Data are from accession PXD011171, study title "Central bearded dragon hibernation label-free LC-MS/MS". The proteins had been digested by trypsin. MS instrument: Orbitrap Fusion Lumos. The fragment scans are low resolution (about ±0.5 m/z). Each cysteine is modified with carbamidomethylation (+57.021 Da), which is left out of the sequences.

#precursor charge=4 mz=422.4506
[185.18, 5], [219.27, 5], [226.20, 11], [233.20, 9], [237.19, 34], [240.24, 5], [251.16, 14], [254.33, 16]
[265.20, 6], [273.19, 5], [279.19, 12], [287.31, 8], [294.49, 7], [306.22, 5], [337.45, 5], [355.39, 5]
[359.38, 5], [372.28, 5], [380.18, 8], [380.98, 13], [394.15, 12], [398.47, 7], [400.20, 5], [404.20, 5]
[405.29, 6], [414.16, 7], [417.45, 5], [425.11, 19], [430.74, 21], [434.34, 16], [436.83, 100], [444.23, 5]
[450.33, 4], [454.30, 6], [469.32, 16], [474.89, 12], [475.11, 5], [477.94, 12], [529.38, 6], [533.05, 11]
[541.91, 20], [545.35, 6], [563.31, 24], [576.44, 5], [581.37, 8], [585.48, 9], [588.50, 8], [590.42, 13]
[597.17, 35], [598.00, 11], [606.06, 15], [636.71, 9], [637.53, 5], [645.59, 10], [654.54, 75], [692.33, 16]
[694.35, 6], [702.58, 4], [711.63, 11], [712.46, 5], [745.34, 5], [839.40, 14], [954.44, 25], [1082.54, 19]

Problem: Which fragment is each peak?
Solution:
* 434.34 = y3
* 563.31 = y4
* 692.33 = y5
* 839.40 = y6
* 954.44 = y7
* 477.94 = y7²⁺
* 1082.54 = y8
* 541.91 = y8²⁺
* 606.06 = y9²⁺
* 654.54 = y10²⁺
* 436.83 = y10³⁺
* 474.89 = y11³⁺
* 265.20 = b2
* 380.18 = b3
* 425.11 = b7²⁺
* 545.35 = y4-H2O
* 237.19 = a2

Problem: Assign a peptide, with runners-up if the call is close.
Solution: TYDPQKDFEEMRK (0.99)